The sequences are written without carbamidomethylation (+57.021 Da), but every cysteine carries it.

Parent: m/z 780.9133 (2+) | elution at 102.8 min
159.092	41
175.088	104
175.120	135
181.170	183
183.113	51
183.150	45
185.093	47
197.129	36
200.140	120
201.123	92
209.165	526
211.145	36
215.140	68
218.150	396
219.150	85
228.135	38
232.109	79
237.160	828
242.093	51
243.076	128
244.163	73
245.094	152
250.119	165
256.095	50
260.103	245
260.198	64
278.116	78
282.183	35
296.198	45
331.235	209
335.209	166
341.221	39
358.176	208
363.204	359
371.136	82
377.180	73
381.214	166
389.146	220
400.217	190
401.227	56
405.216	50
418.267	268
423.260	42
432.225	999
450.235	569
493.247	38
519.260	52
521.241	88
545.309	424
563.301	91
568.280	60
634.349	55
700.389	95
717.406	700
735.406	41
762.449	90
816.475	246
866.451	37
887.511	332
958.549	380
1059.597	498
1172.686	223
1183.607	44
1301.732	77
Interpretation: GW(ox)ELTAAVPLANFR
Confidence: favoured, 75%
Alternatives: another sequence or form - outside chance, 25%
Measured neutral mass: 1559.812 Da
Labelled peaks: 159.092 imm W | 175.120 y1 | 232.109 a2 | 242.093 b2-H2O | 260.103 b2 | 282.183 int(PLA) | 371.136 b3-H2O | 389.146 b3 | 717.406 y6 | 816.475 y7 | 887.511 y8 | 958.549 y9 | 1059.597 y10 | 1172.686 y11 | 1301.732 y12

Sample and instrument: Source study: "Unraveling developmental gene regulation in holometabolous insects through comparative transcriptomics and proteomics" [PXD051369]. Sample organism: Bombyx mori. Experimental condition: material: whole animal; time: pupa, day 3 post-pupation; stage: pupa. Digest: trypsin. Run on Orbitrap Exploris 480, fragmented with HCD.